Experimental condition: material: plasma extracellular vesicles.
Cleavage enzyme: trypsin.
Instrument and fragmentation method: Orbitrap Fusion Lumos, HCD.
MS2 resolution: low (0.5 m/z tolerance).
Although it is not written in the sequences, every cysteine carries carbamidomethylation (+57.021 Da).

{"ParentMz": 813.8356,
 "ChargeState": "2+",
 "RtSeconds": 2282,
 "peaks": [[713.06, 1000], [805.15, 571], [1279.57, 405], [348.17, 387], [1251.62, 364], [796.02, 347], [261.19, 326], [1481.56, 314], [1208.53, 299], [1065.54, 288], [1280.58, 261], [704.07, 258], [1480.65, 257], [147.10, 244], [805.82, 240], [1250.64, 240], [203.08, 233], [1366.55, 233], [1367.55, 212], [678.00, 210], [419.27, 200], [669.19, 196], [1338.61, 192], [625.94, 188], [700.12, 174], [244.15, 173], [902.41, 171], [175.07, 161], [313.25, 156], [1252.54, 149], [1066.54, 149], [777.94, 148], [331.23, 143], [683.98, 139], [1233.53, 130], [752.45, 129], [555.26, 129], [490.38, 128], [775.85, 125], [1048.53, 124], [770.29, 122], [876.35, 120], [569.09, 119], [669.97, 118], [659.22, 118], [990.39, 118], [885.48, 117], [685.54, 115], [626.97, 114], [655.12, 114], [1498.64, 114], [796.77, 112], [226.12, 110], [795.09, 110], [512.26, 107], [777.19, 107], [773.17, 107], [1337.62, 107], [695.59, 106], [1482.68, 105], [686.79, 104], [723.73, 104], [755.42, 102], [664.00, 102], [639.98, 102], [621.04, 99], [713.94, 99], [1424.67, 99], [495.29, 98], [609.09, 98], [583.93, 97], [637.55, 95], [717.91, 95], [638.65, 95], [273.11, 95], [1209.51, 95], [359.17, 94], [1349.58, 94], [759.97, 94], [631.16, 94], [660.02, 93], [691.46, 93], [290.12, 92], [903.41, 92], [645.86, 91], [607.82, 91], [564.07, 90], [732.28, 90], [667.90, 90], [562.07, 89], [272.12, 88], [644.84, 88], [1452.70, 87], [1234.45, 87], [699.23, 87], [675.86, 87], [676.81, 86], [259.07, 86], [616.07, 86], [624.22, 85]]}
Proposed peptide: SDSSGQYENFAASNK with a sodium ion in place of a proton (+21.982 Da); the site is not settled
Confidence in the match: 90%
Also possible: -
Measured neutral mass: 1625.657 Da
Assigned peaks: 713.06: y13++, 805.15: prec-H2O++, 1279.57: b12+, 348.17: y3+, 261.19: y2+, 1208.53: b11+, 1065.54: y9+, 1280.58: b12+ 13C, 1480.65: b14+, 147.10: y1+, 1250.64: y11+, 203.08: b2+, 1366.55: b13+, 1367.55: b13+ 13C, 419.27: y4+, 625.94: y11++, 244.15: y2-NH3+, 902.41: y8+, 175.07: a2+, 1066.54: y9+ 13C, 331.23: y3-NH3+, 1233.53: y11-NH3+, 490.38: y5+, 876.35: b8+, 990.39: b9+, 1337.62: y12+, 1424.67: y13+, 1209.51: b11+ 13C, 359.17: b4-H2O+, 1349.58: b13-NH3+, 290.12: b3+, 903.41: y8+ 13C, 272.12: b3-H2O+, 1234.45: y11-NH3+ 13C